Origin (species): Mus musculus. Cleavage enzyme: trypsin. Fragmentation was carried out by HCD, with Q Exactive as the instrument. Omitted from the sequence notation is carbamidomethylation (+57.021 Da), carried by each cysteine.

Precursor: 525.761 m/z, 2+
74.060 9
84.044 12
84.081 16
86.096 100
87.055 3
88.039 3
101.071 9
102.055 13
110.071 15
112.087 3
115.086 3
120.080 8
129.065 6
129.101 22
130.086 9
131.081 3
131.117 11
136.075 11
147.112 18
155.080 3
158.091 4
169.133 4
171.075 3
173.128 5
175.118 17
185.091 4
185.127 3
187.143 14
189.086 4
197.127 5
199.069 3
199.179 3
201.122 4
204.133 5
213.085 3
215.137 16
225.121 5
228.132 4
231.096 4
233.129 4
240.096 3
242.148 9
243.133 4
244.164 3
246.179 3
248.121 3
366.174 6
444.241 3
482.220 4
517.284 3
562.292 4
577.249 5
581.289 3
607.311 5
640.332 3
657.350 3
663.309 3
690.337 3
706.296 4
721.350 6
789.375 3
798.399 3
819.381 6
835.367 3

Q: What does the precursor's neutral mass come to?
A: Computed: 1049.507 Da. Method: (m/z − 1.00728) × 2.

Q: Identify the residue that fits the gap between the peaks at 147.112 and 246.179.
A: They sit 99.067 apart, and that matches valine (V) (residue mass 99.068).

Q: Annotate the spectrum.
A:
84.044	immonium E-H2O
84.081	immonium K-NH3
86.096	immonium L/I
87.055	immonium N
88.039	immonium D
102.055	a1
129.101	y1-H2O
130.086	y1-NH3
147.112	y1
189.086	a2
199.069	b2-H2O
246.179	y2
607.311	y5
721.350	y6

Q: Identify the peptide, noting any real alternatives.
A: ESLNM[Oxidation]DVVK (0.99)

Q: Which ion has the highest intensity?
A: m/z: 86.096 | Ion: immonium L/I | Description: the immonium ion of leucine or isoleucine

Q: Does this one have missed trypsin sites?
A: None were missed.